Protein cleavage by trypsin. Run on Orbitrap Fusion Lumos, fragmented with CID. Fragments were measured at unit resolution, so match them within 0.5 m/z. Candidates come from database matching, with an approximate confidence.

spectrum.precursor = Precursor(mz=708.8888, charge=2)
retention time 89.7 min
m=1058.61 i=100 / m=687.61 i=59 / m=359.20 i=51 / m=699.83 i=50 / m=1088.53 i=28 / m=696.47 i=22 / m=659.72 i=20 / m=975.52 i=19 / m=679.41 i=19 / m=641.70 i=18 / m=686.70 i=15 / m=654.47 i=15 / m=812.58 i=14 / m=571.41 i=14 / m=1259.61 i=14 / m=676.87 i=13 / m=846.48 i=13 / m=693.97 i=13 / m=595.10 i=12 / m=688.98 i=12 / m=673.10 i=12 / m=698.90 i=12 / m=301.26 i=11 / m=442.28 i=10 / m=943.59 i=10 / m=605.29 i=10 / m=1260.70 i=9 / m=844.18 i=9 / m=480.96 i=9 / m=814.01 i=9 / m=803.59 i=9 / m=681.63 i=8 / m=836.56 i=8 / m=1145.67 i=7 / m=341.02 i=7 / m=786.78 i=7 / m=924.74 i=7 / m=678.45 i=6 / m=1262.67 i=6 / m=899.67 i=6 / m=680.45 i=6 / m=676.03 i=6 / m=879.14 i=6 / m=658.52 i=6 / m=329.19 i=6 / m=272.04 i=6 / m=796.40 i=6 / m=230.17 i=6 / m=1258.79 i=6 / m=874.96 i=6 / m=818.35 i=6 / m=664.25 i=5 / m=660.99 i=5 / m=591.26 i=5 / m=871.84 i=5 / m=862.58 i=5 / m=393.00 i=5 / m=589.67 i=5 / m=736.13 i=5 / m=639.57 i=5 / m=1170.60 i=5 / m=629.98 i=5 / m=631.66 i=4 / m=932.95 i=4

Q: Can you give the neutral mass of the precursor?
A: Taking the proton mass 1.00728 off the m/z and then multiplying by 2 gives 1415.763 Da.

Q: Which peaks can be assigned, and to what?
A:
301.26 a_1
329.19 b_1
359.20 y_3
442.28 b_2
571.41 b_3
605.29 y_5
699.83 prec-H2O(2+)
812.58 b_5
846.48 y_7
943.59 b_6
975.52 y_8
1058.61 b_7
1088.53 y_9
1145.67 b_8

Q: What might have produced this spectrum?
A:
* (tmt)-VLEQIMDSPR (firm)